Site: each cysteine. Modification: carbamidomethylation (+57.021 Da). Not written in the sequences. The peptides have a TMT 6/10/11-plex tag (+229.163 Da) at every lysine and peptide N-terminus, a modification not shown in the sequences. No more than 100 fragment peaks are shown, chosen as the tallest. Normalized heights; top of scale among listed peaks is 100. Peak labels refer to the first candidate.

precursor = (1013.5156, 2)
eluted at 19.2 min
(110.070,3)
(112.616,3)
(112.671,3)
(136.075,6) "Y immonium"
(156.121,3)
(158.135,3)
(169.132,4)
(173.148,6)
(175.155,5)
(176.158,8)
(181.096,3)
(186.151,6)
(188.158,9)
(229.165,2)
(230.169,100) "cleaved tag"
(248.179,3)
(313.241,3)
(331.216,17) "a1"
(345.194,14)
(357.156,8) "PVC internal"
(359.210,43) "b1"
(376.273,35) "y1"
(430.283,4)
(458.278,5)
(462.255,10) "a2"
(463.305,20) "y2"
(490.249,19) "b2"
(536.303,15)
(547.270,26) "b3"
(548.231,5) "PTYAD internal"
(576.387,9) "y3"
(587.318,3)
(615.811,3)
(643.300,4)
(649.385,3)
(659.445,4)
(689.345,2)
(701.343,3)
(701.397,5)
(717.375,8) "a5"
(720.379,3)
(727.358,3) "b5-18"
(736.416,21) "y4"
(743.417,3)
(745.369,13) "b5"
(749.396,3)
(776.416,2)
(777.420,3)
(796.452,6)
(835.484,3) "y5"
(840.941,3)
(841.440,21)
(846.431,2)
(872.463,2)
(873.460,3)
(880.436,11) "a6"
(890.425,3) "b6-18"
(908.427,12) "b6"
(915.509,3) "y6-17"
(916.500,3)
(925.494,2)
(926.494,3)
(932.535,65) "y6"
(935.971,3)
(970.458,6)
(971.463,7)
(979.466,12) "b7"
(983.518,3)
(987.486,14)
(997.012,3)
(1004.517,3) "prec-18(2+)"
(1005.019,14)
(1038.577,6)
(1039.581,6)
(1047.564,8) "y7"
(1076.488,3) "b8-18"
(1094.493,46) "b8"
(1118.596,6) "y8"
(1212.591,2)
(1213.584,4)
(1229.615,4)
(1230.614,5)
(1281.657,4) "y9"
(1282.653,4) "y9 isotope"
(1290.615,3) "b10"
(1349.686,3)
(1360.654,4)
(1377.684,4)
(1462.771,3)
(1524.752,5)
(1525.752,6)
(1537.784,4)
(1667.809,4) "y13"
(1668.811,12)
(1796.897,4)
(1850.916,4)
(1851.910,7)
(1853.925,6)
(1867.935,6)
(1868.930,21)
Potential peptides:
  EMGPTYADPVCLSK (99%)
Calculated mass: 2025.0317 Da | Error: -7.4 ppm | Intensity explained: 60% | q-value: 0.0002 | Measured neutral mass: 2025.017 Da | Residues the ladder does not order: P4-T5

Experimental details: Protein digestion was performed with trypsin. How were the ions fragmented? By HCD.